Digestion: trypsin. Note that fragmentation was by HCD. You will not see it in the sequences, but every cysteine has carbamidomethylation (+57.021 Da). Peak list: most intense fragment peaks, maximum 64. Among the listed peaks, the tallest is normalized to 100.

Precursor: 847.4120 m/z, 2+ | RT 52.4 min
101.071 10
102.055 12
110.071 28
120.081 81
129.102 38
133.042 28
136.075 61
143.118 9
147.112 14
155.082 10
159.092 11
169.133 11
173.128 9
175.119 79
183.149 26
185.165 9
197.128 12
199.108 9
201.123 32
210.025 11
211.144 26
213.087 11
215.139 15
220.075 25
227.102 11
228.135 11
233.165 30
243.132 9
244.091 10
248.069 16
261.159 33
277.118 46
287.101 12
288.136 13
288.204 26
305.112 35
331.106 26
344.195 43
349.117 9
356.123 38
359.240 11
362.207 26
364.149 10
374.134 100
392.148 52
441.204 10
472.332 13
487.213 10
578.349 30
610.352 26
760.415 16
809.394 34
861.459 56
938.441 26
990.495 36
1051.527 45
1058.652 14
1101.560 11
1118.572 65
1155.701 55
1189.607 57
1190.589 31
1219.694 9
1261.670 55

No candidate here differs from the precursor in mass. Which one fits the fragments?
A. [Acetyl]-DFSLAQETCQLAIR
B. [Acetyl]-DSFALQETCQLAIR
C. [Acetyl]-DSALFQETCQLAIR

Pick A, [Acetyl]-DFSLAQETCQLAIR.

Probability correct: 0.99
Fragment assignments:
| m/z | ion |
|---|---|
| 175.119 | y1 |
| 288.204 | y2 |
| 359.240 | y3 |
| 472.332 | y4 |
| 760.415 | y6 |
| 861.459 | y7 |
| 990.495 | y8 |
| 1118.572 | y9 |
| 1189.607 | y10 |
| 305.112 | b2 |
| 392.148 | b3 |
| 287.101 | b2-H2O |
| 374.134 | b3-H2O |
| 487.213 | b4-H2O |
| 277.118 | a2 |
| 364.149 | a3 |
| 173.128 | SL-CO internal |
| 201.123 | SL internal |
| 101.071 | imm. Q |
| 102.055 | imm. E |
| 120.081 | imm. F |
| 133.042 | imm. C(cam) |